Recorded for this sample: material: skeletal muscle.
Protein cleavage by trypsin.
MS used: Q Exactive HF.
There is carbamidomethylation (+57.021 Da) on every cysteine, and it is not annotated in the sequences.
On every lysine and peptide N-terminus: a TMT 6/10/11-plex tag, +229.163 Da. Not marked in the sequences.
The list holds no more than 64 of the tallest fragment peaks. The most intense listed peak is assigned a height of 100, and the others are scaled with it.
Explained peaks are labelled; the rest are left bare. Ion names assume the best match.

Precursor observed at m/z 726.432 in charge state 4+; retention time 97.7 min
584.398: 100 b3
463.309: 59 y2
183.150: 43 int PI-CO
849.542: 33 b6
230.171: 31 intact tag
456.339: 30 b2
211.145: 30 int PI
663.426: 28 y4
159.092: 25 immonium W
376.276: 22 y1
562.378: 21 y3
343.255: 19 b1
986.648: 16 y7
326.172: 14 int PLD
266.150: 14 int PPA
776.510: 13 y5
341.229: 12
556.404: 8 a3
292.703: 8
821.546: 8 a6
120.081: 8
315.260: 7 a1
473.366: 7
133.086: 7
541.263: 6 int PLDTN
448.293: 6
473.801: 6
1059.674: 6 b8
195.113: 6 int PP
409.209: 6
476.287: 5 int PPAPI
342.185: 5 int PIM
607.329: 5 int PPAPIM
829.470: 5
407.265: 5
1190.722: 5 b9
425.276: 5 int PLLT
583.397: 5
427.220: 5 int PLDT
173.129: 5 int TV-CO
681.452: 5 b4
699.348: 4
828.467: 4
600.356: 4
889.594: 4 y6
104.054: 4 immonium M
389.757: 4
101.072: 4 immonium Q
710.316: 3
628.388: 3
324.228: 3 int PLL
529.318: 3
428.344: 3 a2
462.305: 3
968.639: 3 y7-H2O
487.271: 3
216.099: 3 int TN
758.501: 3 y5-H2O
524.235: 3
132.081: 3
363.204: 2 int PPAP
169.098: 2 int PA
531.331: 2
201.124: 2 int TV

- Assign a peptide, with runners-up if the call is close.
  LLQPPAPIMPLDTNWPLLTVSK (0.99)

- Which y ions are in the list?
  y1, y2, y3, y4, y5, y6 and y7.